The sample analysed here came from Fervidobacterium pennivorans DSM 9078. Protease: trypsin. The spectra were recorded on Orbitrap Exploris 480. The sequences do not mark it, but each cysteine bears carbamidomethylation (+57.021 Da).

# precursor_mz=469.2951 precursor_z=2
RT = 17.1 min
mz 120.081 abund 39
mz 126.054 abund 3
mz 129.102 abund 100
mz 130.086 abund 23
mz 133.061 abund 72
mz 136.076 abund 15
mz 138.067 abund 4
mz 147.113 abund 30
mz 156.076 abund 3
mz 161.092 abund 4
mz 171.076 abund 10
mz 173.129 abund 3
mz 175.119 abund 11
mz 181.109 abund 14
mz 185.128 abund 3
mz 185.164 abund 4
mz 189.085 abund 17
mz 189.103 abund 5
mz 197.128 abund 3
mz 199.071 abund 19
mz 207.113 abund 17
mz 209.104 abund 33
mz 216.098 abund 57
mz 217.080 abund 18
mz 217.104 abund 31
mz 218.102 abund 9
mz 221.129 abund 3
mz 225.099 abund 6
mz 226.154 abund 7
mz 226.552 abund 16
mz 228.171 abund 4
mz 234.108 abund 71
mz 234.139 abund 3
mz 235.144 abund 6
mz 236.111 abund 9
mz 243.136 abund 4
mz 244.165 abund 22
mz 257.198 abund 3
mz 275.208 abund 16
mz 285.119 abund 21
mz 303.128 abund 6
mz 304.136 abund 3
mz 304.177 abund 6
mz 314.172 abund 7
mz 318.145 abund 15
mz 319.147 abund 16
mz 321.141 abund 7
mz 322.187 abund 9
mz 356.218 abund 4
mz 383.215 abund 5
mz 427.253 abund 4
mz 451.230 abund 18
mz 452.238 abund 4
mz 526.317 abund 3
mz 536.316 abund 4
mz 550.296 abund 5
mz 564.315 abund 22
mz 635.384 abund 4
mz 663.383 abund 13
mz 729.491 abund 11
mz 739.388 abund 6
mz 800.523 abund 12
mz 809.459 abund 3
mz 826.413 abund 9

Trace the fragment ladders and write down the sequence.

The precursor ion at m/z 469.2951 carries charge 2+, so its neutral mass is 936.576 Da.

y ladder, read from the C-terminal end, beginning with water plus a proton (19.018):
y1 147.113: +128.095 = K
y2 275.208: +128.095 = K
y? 729.491: +454.283 = a stretch of undetermined residues
y? 800.523: +71.032 = A
From the last y ion to the intact peptide (MH+): 137.06 = H

b ladder, read from the N-terminal end, beginning with a proton (1.007):
b2 209.104: +208.097 = a gap (could be A + H, in either order)
b3 322.187: +113.083 = L/I
b4 451.230: +129.043 = E
b5 564.315: +113.085 = L/I
b6 663.383: +99.068 = V
Mass difference, last b ion to MH+ minus H2O: 256.19 = maybe K + K

HAIELVKK matches; calculated mass 936.576 Da. Telling L from I takes more than these masses.

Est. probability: 0.99
Fragment annotation: 129.102 [y1-H2O], 130.086 [y1-NH3], 147.113 [y1], 181.109 [a2], 209.104 [b2], 257.198 [y2-H2O], 275.208 [y2], 304.177 [b3-H2O], 314.172 [int(AIE)], 322.187 [b3], 356.218 [int(IEL)], 427.253 [int(AIEL)], 451.230 [b4], 536.316 [a5], 564.315 [b5], 635.384 [a6], 663.383 [b6], 729.491 [y6], 800.523 [y7]